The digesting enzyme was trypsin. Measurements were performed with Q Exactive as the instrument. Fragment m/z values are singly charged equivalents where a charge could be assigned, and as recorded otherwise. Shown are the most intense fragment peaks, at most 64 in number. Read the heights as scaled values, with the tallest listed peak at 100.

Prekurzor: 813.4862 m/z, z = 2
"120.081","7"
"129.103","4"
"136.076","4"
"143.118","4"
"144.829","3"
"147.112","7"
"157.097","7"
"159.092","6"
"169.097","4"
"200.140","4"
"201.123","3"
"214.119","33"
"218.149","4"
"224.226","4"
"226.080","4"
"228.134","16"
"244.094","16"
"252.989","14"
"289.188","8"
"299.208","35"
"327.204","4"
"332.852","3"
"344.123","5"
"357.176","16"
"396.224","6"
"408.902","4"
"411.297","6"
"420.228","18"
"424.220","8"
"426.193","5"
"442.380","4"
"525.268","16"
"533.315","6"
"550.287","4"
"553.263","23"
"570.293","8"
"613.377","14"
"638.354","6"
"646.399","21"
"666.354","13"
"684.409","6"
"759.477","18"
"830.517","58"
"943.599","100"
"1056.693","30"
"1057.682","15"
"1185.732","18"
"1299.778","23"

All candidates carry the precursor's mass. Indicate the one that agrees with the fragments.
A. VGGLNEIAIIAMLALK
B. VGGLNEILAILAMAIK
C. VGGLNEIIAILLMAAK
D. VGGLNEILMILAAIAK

Candidate C, VGGLNEIIAILLMAAK. Matched b and y ions by option: 11 for A, 13 for B, 16 for C and 11 for D.

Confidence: 0.99
Peak identities: y1 at 147.11 | y2 at 218.15 | y3 at 289.19 | y4 at 420.23 | y5 at 533.32 | y6 at 646.40 | y7 at 759.48 | y8 at 830.52 | y9 at 943.60 | y10 at 1056.69 | y11 at 1185.73 | y12 at 1299.78 | b2 at 157.10 | b3 at 214.12 | b4 at 327.20 | b6 at 570.29 | y2-H2O at 200.14 | y2-NH3 at 201.12 | b5-NH3 at 424.22 | b6-NH3 at 553.26 | b7-NH3 at 666.35 | a2 at 129.10 | a4 at 299.21 | LN internal at 228.13 | NE internal at 244.09 | LNE internal at 357.18 | IIAI internal at 411.30